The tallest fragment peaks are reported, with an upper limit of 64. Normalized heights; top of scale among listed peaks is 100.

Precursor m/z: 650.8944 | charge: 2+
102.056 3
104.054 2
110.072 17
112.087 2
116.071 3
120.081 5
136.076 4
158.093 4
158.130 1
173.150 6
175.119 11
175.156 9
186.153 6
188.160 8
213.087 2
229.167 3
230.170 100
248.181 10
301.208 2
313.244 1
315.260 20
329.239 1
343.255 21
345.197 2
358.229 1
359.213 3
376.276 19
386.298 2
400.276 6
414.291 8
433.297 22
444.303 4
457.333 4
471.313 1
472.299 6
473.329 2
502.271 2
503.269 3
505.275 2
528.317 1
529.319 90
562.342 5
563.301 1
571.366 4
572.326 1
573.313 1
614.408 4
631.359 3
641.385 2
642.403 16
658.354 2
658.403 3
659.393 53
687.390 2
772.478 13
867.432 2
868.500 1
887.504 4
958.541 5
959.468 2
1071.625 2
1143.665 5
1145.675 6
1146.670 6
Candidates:
- [TMT6plex]-LADIPEGK[TMT6plex]: almost certain
PTMs: a TMT 6/10/11-plex tag on the N-terminus and a TMT 6/10/11-plex tag on K8
Molecular formula: C53[13C]8H103N11[15N]2O17
Theoretical neutral mass: 1299.7804 Da
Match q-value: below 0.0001
Species: Danio rerio
Fragment matches:
102.056 3 imm. E
104.054 2 unassigned
110.072 17 unassigned
112.087 2 unassigned
116.071 3 unassigned
120.081 5 unassigned
136.076 4 unassigned
158.093 4 unassigned
158.130 1 unassigned
173.150 6 unassigned
175.119 11 unassigned
175.156 9 unassigned
186.153 6 unassigned
188.160 8 unassigned
213.087 2 unassigned
229.167 3 unassigned
230.170 100 tag ion
248.181 10 unassigned
301.208 2 unassigned
313.244 1 unassigned
315.260 20 a1
329.239 1 unassigned
343.255 21 b1
345.197 2 unassigned
358.229 1 unassigned
359.213 3 unassigned
376.276 19 y1
386.298 2 a2
400.276 6 unassigned
414.291 8 b2
433.297 22 y2
444.303 4 unassigned
457.333 4 unassigned
471.313 1 unassigned
472.299 6 unassigned
473.329 2 unassigned
502.271 2 unassigned
503.269 3 unassigned
505.275 2 unassigned
528.317 1 unassigned
529.319 90 b3
562.342 5 y3
563.301 1 unassigned
571.366 4 unassigned
572.326 1 unassigned
573.313 1 unassigned
614.408 4 a4
631.359 3 unassigned
641.385 2 y4-H2O
642.403 16 b4
658.354 2 unassigned
658.403 3 unassigned
659.393 53 y4
687.390 2 unassigned
772.478 13 y5
867.432 2 unassigned
868.500 1 b6
887.504 4 y6
958.541 5 y7
959.468 2 unassigned
1071.625 2 unassigned
1143.665 5 unassigned
1145.675 6 unassigned
1146.670 6 unassigned

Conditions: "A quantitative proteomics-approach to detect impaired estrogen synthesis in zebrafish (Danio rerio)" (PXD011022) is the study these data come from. The sample was taken from Danio rerio. The sample: material: testis; time: 21 days exposure. The digest was prepared with trypsin. MS/MS acquired on Q Exactive.